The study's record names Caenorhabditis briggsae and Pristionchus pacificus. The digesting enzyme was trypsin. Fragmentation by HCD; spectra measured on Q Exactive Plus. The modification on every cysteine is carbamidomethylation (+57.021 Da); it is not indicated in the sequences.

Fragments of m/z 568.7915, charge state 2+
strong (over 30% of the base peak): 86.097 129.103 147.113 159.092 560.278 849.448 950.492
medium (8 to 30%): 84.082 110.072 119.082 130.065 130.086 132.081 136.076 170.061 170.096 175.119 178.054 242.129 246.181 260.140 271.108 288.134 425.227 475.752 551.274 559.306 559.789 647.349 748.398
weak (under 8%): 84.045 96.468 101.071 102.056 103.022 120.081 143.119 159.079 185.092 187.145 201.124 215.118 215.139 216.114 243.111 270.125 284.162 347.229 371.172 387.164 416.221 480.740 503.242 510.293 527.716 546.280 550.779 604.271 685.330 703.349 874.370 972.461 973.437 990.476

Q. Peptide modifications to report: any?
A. No, there is none to report.

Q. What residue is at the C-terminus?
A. K, that is, lysine.

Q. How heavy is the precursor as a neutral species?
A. 1135.568 Da [(m/z − 1.00728) × 2].

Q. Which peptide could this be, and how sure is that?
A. WTTTHYTVK
Certainty: 0.99

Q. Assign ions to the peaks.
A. imm(K-NH3) = 84.08; imm(H) = 110.07; y1-H2O = 129.10; y1-NH3 = 130.09; imm(Y) = 136.08; y1 = 147.11; imm(W) = 159.09; internal TV = 201.12; y2 = 246.18; a2 = 260.14; b2-H2O = 270.13; b2 = 288.13; y3 = 347.23; b3-H2O = 371.17; y7-H2O²⁺ = 416.22; y7²⁺ = 425.23; y8²⁺ = 475.75; y4 = 510.29; prec-H2O²⁺ = 559.79; prec-NH3²⁺ = 560.28; y5 = 647.35; y6 = 748.40; y7 = 849.45; y8 = 950.49; b8-H2O = 972.46; b8 = 990.48

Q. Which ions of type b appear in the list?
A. b2 and b8.

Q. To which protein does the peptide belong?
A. Electron transfer flavoprotein-ubiquinone oxidoreductase (WBGene00092507, A0A2A6CDD8, Pristionchus pacificus), residues 23 to 31.